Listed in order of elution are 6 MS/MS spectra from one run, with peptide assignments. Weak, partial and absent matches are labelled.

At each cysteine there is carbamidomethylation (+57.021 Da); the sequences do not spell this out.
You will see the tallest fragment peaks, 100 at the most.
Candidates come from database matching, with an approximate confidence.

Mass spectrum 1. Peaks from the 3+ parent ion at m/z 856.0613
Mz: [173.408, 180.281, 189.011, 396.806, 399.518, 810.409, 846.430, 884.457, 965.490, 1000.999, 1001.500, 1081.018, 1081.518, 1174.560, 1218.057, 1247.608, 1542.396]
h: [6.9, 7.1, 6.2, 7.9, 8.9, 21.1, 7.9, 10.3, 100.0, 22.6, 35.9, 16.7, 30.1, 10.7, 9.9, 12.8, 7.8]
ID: no reliable match

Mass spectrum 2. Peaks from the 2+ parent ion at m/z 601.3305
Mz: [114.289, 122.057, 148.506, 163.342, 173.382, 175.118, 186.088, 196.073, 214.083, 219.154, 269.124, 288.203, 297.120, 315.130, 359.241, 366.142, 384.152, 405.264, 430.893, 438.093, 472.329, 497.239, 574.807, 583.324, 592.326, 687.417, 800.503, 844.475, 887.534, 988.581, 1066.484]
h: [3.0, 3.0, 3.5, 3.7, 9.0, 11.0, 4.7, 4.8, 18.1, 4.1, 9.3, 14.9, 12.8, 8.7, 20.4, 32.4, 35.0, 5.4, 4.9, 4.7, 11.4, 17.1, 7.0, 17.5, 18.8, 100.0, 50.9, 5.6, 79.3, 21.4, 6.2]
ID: QDAKATIEGIR - 0.40
Peaks accounted for:
175.118,y1
288.203,y2
887.534,y8
315.130,b3
297.120,b3-H2O
497.239,b5-NH3
592.326,p-H2O++

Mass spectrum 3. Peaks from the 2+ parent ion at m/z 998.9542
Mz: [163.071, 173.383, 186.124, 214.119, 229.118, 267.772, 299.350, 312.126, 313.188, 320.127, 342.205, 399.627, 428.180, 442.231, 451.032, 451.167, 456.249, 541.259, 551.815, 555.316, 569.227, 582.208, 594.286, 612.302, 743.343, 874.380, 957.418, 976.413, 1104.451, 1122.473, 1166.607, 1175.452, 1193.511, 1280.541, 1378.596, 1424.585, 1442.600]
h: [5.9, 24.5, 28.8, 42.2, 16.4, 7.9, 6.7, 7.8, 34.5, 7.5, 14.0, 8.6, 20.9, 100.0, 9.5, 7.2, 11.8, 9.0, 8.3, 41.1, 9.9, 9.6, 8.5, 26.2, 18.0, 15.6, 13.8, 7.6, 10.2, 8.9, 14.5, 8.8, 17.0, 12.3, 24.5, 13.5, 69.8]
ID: no peptide assigned

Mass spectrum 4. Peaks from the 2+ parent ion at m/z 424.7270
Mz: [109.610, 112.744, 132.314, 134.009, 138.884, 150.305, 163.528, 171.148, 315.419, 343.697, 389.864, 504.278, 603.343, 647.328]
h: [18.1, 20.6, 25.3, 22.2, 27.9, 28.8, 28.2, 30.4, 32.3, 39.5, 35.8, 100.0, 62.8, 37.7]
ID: SGTVSEIR - 0.75
Peaks accounted for:
504.278,y4
603.343,y5
343.697,y6-H2O++

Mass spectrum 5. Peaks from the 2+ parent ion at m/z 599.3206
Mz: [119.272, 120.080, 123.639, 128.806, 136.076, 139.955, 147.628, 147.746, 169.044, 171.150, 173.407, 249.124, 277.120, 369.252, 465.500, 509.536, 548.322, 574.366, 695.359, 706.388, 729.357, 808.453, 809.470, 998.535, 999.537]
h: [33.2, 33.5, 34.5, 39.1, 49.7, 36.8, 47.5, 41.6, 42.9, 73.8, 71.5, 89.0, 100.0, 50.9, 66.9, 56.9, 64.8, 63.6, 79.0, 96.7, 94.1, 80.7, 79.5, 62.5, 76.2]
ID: unassigned

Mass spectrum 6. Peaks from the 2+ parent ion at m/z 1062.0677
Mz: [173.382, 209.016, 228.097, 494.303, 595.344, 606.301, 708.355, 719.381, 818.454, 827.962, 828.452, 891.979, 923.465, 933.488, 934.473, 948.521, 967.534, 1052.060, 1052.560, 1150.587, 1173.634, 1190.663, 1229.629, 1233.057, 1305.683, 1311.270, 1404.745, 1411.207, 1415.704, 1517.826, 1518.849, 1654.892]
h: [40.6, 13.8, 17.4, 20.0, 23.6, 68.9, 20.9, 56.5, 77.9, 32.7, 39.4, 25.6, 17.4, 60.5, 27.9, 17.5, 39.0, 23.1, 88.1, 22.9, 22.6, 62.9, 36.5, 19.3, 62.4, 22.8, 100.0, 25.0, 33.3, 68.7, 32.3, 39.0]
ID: not identified

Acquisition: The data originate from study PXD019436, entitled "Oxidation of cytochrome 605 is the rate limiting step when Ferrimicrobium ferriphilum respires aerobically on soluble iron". Sample organism: Ferrimicrobium acidiphilum DSM 19497. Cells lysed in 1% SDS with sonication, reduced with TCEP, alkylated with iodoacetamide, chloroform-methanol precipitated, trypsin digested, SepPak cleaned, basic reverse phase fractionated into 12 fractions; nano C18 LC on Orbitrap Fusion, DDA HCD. Sample details: strain: DSM 19497; material: cells. Protease used: trypsin. For these measurements the instrument was Orbitrap Fusion and fragmentation was done by HCD.